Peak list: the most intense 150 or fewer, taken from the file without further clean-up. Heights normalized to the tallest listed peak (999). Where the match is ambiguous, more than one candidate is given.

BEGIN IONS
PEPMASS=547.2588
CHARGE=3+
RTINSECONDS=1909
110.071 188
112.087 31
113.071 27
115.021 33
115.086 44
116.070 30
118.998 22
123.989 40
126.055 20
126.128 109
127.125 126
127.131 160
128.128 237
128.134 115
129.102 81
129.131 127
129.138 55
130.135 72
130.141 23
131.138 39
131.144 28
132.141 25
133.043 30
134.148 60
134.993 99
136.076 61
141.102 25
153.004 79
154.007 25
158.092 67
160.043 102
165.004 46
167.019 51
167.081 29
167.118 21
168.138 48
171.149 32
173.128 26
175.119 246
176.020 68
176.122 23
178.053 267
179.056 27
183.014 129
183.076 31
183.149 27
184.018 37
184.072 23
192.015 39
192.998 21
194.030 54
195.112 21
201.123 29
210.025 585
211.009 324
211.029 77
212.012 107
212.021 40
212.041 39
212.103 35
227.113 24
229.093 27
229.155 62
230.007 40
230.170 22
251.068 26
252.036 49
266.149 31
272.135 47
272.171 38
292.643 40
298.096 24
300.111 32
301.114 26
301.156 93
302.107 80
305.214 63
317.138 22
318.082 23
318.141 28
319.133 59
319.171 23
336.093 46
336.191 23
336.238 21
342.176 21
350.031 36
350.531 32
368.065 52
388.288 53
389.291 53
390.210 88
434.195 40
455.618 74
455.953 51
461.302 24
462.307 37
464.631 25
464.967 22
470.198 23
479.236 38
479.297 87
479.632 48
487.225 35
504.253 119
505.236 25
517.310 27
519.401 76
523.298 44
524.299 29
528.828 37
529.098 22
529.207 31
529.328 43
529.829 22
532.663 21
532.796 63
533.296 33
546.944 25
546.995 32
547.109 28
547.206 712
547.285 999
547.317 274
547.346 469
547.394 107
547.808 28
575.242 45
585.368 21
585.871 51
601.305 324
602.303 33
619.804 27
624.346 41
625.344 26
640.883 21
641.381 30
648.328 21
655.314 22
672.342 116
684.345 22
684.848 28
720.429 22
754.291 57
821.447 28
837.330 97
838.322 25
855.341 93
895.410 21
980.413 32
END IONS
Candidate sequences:
1) NNIHC[Carbamidomethyl]N[Deamidated]TIAPNAGSR (prob. 95%)
Modified residues: carbamidomethylation on C5 and deamidation on N6; Molecular formula: C65H106N24O24S; Monoisotopic mass: 1638.7533 Da; Precursor mass error: +0.8 ppm; Backbone bonds with an ion: 11 of 14; Protein match: Peroxisomal multifunctional enzyme type 2 (Hsd17b4, P51660); Protein positions: 185-199; Organism: Mus musculus
Annotated peaks:
- y6+, 601.305
- y1+, 175.119
- H immonium, 110.071
- y5+, 504.253
- y7+, 672.342
- b7-H2O+, 837.330
- y6++, 301.156
- b7+, 855.341
- y4+, 390.210
- y1-NH3+, 158.092
- b6+, 754.291
- y6-NH3++, 292.643
- b4+, 479.236
- y5-NH3+, 487.225
- y6+ iso1, 602.303
- R-NH3 immonium, 112.087
- C(cam) immonium, 133.043
- b2+, 229.093
- b7-NH3+, 838.322
- y1+ iso1, 176.122
- y3+, 319.171
- y7-NH3+, 655.314
- b3+, 342.176

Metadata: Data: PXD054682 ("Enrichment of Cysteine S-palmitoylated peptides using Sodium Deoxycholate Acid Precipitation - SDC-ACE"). The study's record names Acyrthosiphon pisum and Mus musculus. Recorded for this sample: material: tissue membrane protein fraction (pooled TMT mix of six tissues); tmt channels: kidney, heart, brain, liver, brown adipose tissue, white adipose tissue (2 replicates each), tissue mixture; extract: SDC-ACE enriched de-palmitoylated peptides; method: TMTpro labelling, high pH RP fractionation, Orbitrap Exploris 480, HCD; fraction: high pH fraction 01. Protease used: trypsin. How were the ions fragmented? By HCD.